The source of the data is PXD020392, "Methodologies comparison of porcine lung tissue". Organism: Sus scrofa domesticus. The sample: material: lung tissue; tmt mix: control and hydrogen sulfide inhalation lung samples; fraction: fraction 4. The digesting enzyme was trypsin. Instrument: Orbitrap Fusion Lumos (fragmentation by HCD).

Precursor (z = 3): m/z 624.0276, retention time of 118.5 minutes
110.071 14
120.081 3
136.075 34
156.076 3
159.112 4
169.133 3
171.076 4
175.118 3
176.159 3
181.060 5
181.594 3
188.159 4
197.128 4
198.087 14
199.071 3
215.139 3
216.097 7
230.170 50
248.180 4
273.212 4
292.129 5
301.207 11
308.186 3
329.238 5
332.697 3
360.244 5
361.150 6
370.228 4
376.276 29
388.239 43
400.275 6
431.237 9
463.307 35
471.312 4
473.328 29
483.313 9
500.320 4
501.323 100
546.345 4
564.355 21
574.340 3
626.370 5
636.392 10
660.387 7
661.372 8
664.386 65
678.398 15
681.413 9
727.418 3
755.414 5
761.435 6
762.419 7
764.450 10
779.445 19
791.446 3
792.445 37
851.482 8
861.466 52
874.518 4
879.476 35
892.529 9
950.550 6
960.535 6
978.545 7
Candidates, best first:
- [TMT6plex]-ASIYQSVITNTSK[TMT6plex] 99%
Mods: a TMT 6/10/11-plex tag on the N-terminus and a TMT 6/10/11-plex tag on K13
Elemental formula: C77[13C]8H142N18[15N]2O26
Calculated monoisotopic mass: 1869.0613 Da
Precursor error: -0.2 ppm
Intensity explained: 85%
Measured neutral mass: 1869.061 Da
Peak identities: {"136.08": "imm. Y", "197.13": "int. IT-H2O", "198.09": "int. QS-H2O", "215.14": "int. IT", "216.10": "int. QS", "230.17": "whole tag", "273.21": "a1", "292.13": "int. YQ", "301.21": "b1", "360.24": "a2", "370.23": "b2-H2O", "376.28": "y1", "388.24": "b2", "463.31": "y2", "473.33": "a3", "483.31": "b3-H2O", "501.32": "b3", "546.35": "y3-H2O", "564.36": "y3", "636.39": "a4", "660.39": "y4-H2O", "661.37": "y4-NH3", "664.39": "b4", "678.40": "y4", "761.44": "y5-H2O", "762.42": "y5-NH3", "764.45": "a5", "779.45": "y5", "792.45": "b5", "851.48": "a6", "861.47": "b6-H2O", "874.52": "y6-H2O", "879.48": "b6", "892.53": "y6", "950.55": "a7", "960.54": "b7-H2O", "978.55": "b7"}